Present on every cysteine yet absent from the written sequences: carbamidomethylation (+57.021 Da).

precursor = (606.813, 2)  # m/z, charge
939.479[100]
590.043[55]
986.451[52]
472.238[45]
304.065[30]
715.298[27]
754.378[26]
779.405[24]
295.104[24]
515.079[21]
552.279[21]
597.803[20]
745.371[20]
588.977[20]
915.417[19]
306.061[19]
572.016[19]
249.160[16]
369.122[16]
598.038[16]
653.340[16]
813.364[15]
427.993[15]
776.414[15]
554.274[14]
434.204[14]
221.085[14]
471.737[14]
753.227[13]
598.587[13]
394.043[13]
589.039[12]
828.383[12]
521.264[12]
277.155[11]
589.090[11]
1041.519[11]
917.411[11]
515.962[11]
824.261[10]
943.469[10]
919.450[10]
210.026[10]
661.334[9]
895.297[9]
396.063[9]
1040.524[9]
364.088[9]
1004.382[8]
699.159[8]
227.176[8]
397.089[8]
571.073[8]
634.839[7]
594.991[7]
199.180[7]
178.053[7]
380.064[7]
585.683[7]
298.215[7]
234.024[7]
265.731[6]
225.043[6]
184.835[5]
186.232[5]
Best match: LIASIYM(+15.99)EEK
Confidence: high
Alternatives: none
Chemical formula: C54H89N11O18S | Calculated mass: 1211.6108 Da | Share of listed intensity explained: 15% | Backbone bonds with an ion: 4 of 9 | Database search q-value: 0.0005 | Precursor neutral mass: 1211.611 Da
Peak annotations:
- a2, 199.180
- b2, 227.176
- b3, 298.215
- prec-18(2+), 597.803
- y5, 715.298
- y6, 828.383
- y7, 915.417
- y8, 986.451

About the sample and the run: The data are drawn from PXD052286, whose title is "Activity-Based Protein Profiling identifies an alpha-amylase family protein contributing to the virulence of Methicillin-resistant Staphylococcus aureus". Derived from Staphylococcus aureus. The sample: strain: USA300 JE2; material: cells; medium: tryptic soy agar with 100 mM MgCl2; time: 24 h growth; extract: streptavidin enrichment of probe-labelled proteins. Proteolysis: trypsin. Spectra from LTQ Orbitrap, fragmentation method CID.